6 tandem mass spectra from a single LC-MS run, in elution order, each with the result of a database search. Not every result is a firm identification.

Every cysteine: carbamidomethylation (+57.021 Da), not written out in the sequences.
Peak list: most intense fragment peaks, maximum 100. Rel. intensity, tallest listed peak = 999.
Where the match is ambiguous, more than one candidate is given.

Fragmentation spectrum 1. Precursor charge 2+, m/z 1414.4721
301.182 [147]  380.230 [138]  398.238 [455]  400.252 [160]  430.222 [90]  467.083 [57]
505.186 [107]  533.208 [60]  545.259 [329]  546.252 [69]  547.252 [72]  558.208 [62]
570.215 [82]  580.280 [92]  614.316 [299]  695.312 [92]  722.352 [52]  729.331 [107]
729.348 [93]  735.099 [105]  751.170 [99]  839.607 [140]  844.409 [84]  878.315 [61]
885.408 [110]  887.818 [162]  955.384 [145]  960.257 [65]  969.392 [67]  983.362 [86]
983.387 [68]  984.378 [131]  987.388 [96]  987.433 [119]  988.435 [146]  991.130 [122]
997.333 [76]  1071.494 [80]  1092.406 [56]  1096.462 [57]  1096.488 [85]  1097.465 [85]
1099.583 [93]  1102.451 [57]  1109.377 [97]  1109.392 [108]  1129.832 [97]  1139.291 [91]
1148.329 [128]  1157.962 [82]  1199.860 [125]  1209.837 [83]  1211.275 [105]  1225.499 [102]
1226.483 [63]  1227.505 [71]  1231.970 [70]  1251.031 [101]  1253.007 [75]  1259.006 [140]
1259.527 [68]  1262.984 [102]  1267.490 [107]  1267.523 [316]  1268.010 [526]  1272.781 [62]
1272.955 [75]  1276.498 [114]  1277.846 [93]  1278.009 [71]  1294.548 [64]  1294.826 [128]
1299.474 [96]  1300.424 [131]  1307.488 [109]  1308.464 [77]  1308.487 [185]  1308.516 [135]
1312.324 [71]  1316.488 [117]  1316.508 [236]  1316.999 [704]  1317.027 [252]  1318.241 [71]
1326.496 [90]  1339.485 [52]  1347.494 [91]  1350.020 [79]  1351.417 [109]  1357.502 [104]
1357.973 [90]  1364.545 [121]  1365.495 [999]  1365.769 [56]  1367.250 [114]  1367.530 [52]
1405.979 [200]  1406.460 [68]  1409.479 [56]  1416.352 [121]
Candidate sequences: {"VSKDDRS[Phospho]DIES[Phospho]S[Phospho]S[Phospho]DEEDSEPPGK": 0.90}
Modified residues: phosphorylation on S7, phosphorylation on S11, phosphorylation on S12 and phosphorylation on S13
Calculated monoisotopic mass: 2826.9437 Da
Intensity explained: 29%
Protein: Ceramide synthase 6 (CERS6, Q6ZMG9)
Labelled peaks: precursor-H3PO4++ at 1365.495, y4 at 398.238, b5 at 545.259, y6 at 614.316, precursor-NH3++ at 1405.979, y3 at 301.182, y9 13C at 988.435, a8 at 955.384, y4-H2O at 380.230, y19++ at 1199.860, y9 at 987.433, b8-H3PO4 at 885.408, b10 at 1225.499, y7 at 729.348, b4 at 430.222, b8 at 983.387, b11-H3PO4 at 1294.548, b9 at 1096.462, y10 at 1102.451

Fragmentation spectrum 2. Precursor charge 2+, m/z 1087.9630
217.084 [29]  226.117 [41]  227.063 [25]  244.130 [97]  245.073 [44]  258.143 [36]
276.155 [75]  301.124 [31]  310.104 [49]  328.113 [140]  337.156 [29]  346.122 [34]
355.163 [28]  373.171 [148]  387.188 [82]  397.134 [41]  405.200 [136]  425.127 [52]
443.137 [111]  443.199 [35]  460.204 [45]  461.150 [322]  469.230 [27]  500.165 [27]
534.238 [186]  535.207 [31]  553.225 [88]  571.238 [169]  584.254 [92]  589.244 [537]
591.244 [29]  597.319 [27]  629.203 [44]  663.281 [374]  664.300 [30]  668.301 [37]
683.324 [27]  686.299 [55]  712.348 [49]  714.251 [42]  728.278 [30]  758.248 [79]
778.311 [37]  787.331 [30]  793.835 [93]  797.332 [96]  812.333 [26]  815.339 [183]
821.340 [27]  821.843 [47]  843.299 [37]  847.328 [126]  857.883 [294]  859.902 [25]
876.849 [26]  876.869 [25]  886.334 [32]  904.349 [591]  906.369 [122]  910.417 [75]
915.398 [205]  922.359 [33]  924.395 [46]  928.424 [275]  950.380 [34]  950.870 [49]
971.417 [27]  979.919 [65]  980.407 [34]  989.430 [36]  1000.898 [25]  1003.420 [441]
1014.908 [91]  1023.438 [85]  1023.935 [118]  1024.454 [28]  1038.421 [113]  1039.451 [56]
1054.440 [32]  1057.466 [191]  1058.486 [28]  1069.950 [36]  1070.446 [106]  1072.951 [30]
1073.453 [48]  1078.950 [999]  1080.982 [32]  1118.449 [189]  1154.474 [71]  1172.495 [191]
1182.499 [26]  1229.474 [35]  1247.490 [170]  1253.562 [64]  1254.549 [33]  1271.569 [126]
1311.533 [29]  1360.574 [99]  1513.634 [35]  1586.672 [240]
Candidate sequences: {"ESEDKPEIEDVGS[Dehydrated]DEEEEK": 0.85}
Modified residues: dehydration on S13
Calculated monoisotopic mass: 2173.9023 Da
Intensity explained: 82%
Protein: Heat shock protein HSP 90-alpha (HSP90AA1, P07900)
Labelled peaks: precursor-H2O++ at 1078.950, y8 at 904.349, b5 at 589.244, y9 at 1003.420, y5 at 663.281, b4 at 461.150, y15++ at 857.883, b8 at 928.424, y14 at 1586.672, y16++ at 915.398, b9 at 1057.466, b10 at 1172.495, y10 at 1118.449, y4 at 534.238, b7 at 815.339, y11 at 1247.490, b5-H2O at 571.238, EDK internal at 373.171, b3-H2O at 328.113, y3 at 405.200, b11 at 1271.569, y7 at 847.328, y18++ 13C at 1023.935, b4-H2O at 443.137, y12 at 1360.574, DK internal at 244.130, b7-H2O at 797.332, y14++ at 793.835, PEIED internal at 584.254, b18++ at 1014.908, y18++ at 1023.438, y3-H2O at 387.188, y2 at 276.155, b8-H2O at 910.417, b10-H2O at 1154.474, y17++ at 979.919, b11-H2O at 1253.562, b9-H2O at 1039.451, b6 at 686.299, b15++ 13C at 821.843, SEDK internal at 460.204, VGS[Dehydrated] internal at 226.117, y6 at 778.311, y2-H2O at 258.143, y11-H2O at 1229.474, b3 at 346.122, b17++ at 950.380, y8-H2O at 886.334, b2 at 217.084, EDK-H2O internal at 355.163, PEIE internal at 469.230, y17-NH3++ at 971.417, b15++ at 821.340, PEIEDV internal at 683.324, b15-H2O++ at 812.333, b16-H2O++ at 876.849

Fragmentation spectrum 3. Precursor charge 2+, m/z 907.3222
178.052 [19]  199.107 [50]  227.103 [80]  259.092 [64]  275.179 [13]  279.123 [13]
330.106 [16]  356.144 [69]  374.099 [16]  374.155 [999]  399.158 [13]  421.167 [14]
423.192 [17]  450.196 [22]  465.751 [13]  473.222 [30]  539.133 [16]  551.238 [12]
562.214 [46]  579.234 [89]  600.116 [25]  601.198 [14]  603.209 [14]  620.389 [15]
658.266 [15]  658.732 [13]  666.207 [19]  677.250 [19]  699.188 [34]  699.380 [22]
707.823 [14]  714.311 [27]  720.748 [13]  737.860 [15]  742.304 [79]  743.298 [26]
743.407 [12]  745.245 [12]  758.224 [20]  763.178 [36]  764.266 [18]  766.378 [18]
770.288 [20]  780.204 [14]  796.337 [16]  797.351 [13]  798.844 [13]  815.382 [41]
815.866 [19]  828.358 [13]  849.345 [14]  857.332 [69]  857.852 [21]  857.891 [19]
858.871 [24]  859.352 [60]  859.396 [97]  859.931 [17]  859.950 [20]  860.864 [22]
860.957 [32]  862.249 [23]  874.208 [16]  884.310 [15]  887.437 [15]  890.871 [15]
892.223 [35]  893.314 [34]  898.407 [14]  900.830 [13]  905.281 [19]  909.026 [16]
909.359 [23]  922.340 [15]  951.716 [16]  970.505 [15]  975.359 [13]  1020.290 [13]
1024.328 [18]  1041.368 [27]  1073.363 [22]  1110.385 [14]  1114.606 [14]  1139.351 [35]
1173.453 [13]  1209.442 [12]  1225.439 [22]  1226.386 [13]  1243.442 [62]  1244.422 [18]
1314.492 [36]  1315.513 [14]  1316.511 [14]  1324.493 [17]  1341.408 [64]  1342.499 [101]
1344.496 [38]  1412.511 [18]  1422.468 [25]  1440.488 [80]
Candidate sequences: {"SAYQEYDS[Phospho]DSDVPEE": 0.95}
Modified residues: phosphorylation on S8
Calculated monoisotopic mass: 1812.6251 Da
Intensity explained: 57%
Protein: Syndetin (VPS50, Q96JG6)
Labelled peaks: y3 at 374.155, b12-H3PO4 at 1342.499, b5 at 579.234, PE internal at 227.103, b12 at 1440.488, b6 at 742.304, y3-H2O at 356.144, b7 at 857.332, y2-H2O at 259.092, b11 at 1341.408, b11-H3PO4 at 1243.442, PE-CO internal at 199.107, b5-NH3 at 562.214, b9 at 1139.351, y4 at 473.222, a6 at 714.311, b9-H3PO4 at 1041.368, b12-H2O at 1422.468, b4 at 450.196, b8 at 1024.328, b10 at 1226.386

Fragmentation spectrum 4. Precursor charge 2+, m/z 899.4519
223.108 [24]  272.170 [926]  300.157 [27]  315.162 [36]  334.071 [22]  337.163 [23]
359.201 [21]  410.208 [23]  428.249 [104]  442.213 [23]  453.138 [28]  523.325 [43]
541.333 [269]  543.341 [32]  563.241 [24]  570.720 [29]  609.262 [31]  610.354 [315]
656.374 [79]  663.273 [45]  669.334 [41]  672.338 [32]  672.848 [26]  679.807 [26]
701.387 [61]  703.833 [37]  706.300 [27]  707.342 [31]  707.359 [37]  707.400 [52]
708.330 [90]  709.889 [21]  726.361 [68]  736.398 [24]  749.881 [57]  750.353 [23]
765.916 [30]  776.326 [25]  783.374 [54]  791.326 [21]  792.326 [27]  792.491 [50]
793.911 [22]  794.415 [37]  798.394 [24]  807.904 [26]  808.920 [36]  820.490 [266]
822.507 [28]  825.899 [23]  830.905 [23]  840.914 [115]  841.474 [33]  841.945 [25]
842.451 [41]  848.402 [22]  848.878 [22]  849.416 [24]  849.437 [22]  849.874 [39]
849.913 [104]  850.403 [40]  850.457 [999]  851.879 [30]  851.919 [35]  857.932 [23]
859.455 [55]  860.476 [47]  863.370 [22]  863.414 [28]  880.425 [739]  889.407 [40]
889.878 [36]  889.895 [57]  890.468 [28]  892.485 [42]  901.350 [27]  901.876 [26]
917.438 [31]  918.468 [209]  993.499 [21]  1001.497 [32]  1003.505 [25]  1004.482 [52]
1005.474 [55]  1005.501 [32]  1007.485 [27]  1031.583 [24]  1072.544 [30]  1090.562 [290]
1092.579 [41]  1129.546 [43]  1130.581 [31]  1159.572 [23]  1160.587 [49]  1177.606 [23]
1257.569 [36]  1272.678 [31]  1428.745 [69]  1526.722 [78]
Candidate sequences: {"LGEKLS[Phospho]PLPGGPGAGDPR": 0.99}
Modified residues: phosphorylation on S6
Calculated monoisotopic mass: 1796.8822 Da
Intensity explained: 66%
Protein: NGFI-A-binding protein 2 (NAB2, Q15742)
Labelled peaks: precursor-H3PO4++ at 850.457, y2 at 272.170, y10 at 880.425, b6-H3PO4 at 610.354, y12 at 1090.562, b5 at 541.333, b8-H3PO4 at 820.490, b8 at 918.468, b4 at 428.249, b6 at 708.330, b16 at 1526.722, b16-H3PO4 at 1428.745, y15++ at 749.881, y9 at 783.374, b7-H3PO4 at 707.400, b5-H2O at 523.325, y7 at 669.334, y17-H3PO4++ 13C at 794.415, y13 at 1257.569, y14-H3PO4 at 1272.678, b10 at 1072.544, a8 at 890.468, b3 at 300.157, b11-H3PO4 at 1031.583, y13-H3PO4 at 1159.572, y17-H3PO4++ at 793.911, y11 at 993.499

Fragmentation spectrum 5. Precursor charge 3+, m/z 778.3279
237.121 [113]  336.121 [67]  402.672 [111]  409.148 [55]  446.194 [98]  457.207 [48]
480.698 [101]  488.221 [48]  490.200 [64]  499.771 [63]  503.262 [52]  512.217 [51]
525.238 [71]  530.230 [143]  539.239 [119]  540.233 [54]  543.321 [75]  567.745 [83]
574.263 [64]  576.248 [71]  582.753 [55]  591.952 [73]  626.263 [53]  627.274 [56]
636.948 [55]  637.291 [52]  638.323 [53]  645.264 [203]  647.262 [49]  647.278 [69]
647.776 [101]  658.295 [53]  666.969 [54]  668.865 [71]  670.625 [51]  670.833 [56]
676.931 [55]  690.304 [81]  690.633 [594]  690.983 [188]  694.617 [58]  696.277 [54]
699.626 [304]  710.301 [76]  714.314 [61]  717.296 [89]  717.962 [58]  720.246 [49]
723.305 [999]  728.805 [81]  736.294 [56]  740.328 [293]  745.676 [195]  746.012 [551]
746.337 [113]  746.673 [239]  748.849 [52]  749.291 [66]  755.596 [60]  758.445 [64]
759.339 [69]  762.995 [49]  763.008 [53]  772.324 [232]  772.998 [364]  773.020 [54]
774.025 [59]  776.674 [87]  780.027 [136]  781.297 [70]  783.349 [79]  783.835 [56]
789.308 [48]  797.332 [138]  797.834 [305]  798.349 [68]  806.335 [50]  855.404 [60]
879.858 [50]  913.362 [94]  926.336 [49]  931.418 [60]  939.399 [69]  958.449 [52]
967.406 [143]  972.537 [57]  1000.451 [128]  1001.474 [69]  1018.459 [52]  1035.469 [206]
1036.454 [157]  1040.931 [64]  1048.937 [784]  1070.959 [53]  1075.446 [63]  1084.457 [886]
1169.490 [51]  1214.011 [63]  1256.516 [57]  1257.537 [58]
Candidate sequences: {"RLS[Phospho]TEHSSVSEYHPADGYAF": 0.35, "RLST[Phospho]EHSSVSEYHPADGYAF": 0.25, "RLSTEHS[Phospho]SVSEYHPADGYAF": 0.25, "RLSTEHSS[Phospho]VSEYHPADGYAF": 0.10}
The peaks do not settle the modification site.
Protein: Epidermal growth factor receptor kinase substrate 8 (EPS8, Q12929)
Labelled peaks, taking the likeliest candidate: b19++ at 1084.457, b18++ at 1048.937, y7 at 740.328, precursor-H2O+++ at 772.324, b19-H3PO4++ at 1035.469, precursor-H3PO4+++ at 745.676, b9-H2O++ at 530.230, b17++ at 967.406, b13++ at 797.332, b9++ at 539.239, y2 at 237.121, b6++ at 402.672, b11++ 13C at 647.776, b8-H2O++ at 480.698, b7++ at 446.194, b12++ at 728.805, y10-H2O++ at 576.248, b11++ at 647.278, DGY internal at 336.121, b19-H2O++ at 1075.446, y11 at 1256.516, b10++ at 582.753, y10 at 1169.490, y4 at 457.207

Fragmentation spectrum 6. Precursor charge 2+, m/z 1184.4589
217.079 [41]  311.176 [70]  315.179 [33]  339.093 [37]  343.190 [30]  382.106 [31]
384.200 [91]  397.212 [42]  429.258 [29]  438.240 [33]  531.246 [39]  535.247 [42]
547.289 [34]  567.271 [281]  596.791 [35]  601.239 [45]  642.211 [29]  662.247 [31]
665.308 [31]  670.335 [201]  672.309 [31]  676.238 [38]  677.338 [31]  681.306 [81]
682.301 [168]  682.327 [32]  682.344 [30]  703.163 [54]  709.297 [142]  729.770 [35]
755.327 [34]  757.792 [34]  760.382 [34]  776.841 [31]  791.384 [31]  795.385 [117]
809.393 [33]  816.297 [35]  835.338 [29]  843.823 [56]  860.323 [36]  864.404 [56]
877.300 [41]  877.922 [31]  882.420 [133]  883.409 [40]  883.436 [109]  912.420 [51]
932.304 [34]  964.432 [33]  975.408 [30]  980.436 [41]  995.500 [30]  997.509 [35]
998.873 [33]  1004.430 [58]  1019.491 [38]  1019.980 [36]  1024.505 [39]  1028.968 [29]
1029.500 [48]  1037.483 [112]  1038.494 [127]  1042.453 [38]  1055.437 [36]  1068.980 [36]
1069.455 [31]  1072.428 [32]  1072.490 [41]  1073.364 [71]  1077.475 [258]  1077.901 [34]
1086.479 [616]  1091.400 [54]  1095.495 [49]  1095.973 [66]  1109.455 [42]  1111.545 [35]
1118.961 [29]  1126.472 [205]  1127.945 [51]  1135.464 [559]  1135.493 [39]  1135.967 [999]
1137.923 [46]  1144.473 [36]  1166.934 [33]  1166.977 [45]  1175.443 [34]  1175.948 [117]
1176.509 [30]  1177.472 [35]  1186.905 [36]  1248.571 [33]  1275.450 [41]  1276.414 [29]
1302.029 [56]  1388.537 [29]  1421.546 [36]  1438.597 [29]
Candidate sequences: {"RTGS[Phospho]NIS[Phospho]GASS[Phospho]DISLDEQYK": 0.40, "RTGS[Phospho]NIS[Phospho]GAS[Phospho]SDISLDEQYK": 0.35, "RTGS[Phospho]NISGAS[Phospho]S[Phospho]DISLDEQYK": 0.15}
The peaks do not settle the modification site.
Protein: Oxysterol-binding protein 1 (OSBP, P22059)
Labelled peaks, taking the likeliest candidate: precursor-H3PO4++ 13C at 1135.967, precursor-H3PO4++ at 1135.464, y4 at 567.271, y5 at 682.301, b6 at 709.297, y7 at 882.420, y6 at 795.385, precursor-NH3++ at 1175.948, b4-H3PO4 at 384.200, a6 at 681.306, b10-H2O at 1073.364, b15++ at 843.823, y7-H2O at 864.404, b10 at 1091.400, b12-H3PO4 at 1275.450, precursor-H2O++ at 1175.443, b3 at 315.179, y3 at 438.240, y8 at 995.500, b8-H3PO4 at 835.338, b13-H3PO4 at 1388.537

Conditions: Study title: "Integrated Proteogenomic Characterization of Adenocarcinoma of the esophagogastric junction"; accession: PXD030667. The sample derives from Homo sapiens. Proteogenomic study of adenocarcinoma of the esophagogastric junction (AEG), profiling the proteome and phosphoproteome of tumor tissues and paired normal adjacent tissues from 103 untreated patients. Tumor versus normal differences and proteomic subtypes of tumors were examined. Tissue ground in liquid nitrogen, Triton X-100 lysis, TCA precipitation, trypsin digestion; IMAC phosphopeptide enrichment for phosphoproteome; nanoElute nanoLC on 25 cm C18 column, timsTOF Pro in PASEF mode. The sample was digested using trypsin.